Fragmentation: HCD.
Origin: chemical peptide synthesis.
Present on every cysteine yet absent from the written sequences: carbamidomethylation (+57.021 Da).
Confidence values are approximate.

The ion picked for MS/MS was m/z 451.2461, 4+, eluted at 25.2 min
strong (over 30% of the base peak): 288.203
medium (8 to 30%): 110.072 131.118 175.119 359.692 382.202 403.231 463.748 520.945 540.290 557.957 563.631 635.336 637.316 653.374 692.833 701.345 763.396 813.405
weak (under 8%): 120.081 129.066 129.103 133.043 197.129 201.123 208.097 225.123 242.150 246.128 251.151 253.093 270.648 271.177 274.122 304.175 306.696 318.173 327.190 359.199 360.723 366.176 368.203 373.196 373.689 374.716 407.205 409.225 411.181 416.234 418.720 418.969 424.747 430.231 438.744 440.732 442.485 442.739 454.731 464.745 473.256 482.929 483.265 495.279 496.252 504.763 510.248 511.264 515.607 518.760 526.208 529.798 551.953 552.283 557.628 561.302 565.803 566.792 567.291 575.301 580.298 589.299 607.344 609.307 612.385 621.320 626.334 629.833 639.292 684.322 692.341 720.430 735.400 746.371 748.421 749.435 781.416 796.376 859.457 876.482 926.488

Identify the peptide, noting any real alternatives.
{"LQNLRGGHICLHDIR": 0.99}

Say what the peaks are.
mz,ion
175.119,y1 +R
288.203,y2 +I
403.231,y3 +D
540.290,y4 +H
270.648,y4^2
653.374,y5 +L
327.190,y5^2
813.405,y6 +C
407.205,y6^2
926.488,y7 +I
463.748,y7^2
589.299,y10^2 +GGH
482.929,y12^3 +LR
520.945,y13^3 +N
563.631,y14^3 +Q
242.150,b2 +LQ
876.482,b8
438.744,b8^2
575.301,b10^2 +IC
271.177,y2-NH3
796.376,y6-NH3
580.298,y10-H2O^2
225.123,b2-NH3
859.457,b8-NH3
430.231,b8-NH3^2
566.792,b10-NH3^2
246.128,int(IC-CO)
251.151,int(HI)
253.093,int(HD)
274.122,int(IC)
366.176,int(LHD)
411.181,int(HIC)
526.208,int(CLHD)
110.072,immonium H
133.043,immonium C(cam)
483.265,y12^3+i
567.291,b10-NH3^2+i

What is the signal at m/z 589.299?
The peak at m/z 589.299 is y10^2: the last 10 residues (GGHICLHDIR), charge 2+.

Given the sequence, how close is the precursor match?
Theoretical m/z = 451.2455, thus error = +1.3 ppm.

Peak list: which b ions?
b2, b8 and b10.

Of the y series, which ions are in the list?
y1, y2, y3, y4, y5, y6, y7, y10, y12, y13 and y14.